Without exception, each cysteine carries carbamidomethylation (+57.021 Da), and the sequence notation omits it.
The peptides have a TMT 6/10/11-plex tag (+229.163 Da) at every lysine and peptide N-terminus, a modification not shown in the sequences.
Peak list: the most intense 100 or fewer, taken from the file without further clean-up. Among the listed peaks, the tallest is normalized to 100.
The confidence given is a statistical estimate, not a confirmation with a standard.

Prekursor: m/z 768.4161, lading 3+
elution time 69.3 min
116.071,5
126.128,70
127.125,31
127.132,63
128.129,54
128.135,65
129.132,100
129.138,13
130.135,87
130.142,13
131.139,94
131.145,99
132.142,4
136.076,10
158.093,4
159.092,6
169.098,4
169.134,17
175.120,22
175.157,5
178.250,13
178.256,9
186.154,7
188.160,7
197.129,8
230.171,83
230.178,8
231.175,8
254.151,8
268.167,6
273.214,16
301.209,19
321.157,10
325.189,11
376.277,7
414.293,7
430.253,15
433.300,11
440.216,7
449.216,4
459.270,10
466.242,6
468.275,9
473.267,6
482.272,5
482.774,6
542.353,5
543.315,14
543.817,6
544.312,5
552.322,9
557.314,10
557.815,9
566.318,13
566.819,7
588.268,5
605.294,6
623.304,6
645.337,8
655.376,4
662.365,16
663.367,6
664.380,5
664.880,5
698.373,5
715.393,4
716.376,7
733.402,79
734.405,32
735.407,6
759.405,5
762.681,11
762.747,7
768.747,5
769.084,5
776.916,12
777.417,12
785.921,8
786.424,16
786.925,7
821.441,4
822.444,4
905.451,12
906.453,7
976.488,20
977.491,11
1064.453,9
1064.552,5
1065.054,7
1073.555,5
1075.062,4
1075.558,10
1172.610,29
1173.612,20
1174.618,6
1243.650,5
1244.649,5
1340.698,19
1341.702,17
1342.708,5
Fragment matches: 175.120 is y1 +R, 466.242 is y4 +GAY, 662.365 is y6 +PV, 733.402 is y7 +A, 905.451 is y9 +GD, 976.488 is y10 +A, 1075.558 is y11 +V, 1172.610 is y12 +P, 1243.650 is y13 +A, 301.209 is b1 +A, 430.253 is b2 +E, 566.318 is b6^2, 664.380 is b8^2 +PV, 785.921 is b11^2 +AGD, 821.441 is b12^2 +A, 158.093 is y1-NH3, 321.157 is y2-NH3, 449.216 is y4-NH3, 645.337 is y6-NH3, 716.376 is y7-NH3, 557.314 is b6-H2O^2, 655.376 is b8-H2O^2, 776.916 is b11-H2O^2, 273.214 is a1, 762.747 is precursor-NH3^3, 169.098 is internal-AP, 169.134 is internal-PV-CO, 197.129 is internal-PV, 254.151 is internal-PVG, 268.167 is internal-APV, 325.189 is internal-PVAG, 440.216 is internal-PVAGD, 542.353 is internal-KP[Oxidation]A, 136.076 is Y immonium, 230.171 is whole tag, 126.128 is reporter, 127.125 is reporter, 127.132 is reporter, 128.129 is reporter, 128.135 is reporter, 129.132 is reporter, 129.138 is reporter, 130.135 is reporter, 130.142 is reporter, 131.139 is reporter, 131.145 is reporter, 132.142 is reporter iso1, 231.175 is whole tag iso1, 557.815 is b6-H2O^2 iso1, 566.819 is b6^2 iso1, 663.367 is y6 iso1, 664.880 is b8^2 iso1, 734.405 is y7 iso1, 735.407 is y7 iso2, 777.417 is b11-H2O^2 iso1, 906.453 is y9 iso1, 977.491 is y10 iso1, 1173.612 is y12 iso1, 1174.618 is y12 iso2, 1244.649 is y13 iso1
Likeliest peptide: AECKP[Oxidation]APVAGDAPVGAYR
Match confidence: 0.50
Runners-up: something else - 0.50

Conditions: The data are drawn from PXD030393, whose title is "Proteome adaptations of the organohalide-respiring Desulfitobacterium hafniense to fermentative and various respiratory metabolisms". Sample organism: Desulfitobacterium hafniense DCB-2. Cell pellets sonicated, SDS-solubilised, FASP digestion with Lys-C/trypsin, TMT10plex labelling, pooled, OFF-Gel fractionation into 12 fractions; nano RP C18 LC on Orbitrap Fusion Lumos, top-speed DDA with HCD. Recorded for this sample: strain: DCB-2; material: cells; extract: OFF-Gel peptide fraction; fraction: 06. Enzymatic digestion was performed using trypsin. The instrument in this experiment was Orbitrap Fusion Lumos; ions were fragmented by HCD.